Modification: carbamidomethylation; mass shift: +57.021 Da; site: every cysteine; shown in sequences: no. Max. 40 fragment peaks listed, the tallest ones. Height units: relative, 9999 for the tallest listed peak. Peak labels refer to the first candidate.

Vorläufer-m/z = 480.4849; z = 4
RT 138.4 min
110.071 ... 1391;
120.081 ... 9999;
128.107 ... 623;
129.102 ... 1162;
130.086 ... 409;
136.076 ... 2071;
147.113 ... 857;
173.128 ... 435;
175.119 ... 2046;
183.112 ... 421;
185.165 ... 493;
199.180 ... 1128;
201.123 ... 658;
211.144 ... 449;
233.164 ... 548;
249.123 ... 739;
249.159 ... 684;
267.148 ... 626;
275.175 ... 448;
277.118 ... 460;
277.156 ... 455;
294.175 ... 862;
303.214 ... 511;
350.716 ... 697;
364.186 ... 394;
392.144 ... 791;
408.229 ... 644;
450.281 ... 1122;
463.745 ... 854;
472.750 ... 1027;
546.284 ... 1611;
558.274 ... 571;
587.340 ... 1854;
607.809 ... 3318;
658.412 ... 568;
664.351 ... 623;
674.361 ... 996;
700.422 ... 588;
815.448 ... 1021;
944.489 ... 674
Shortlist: not identified

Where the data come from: Metaproteogenomic study of filamentous chemosynthetic microbial biofilms at a shallow-water CO2/H2S gas vent, comparing a young biofilm (grown 4 days on glass slides) with an established filament community on rocks. One sample of each stage was analysed by label-free metaproteomics, with metagenomes used for protein identification. Sample conditions: organism: microbial mat metagenome (Epsilon- and Gammaproteobacteria); material: filamentous microbial biofilm; setting: shallow-water marine gas vent, about 3 m depth; extract: total protein, Laemmli buffer and urea, in-gel trypsin digest; method: label-free nanoLC-MS/MS, C18, Q Exactive HF, data-dependent acquisition. The proteins were cleaved with trypsin.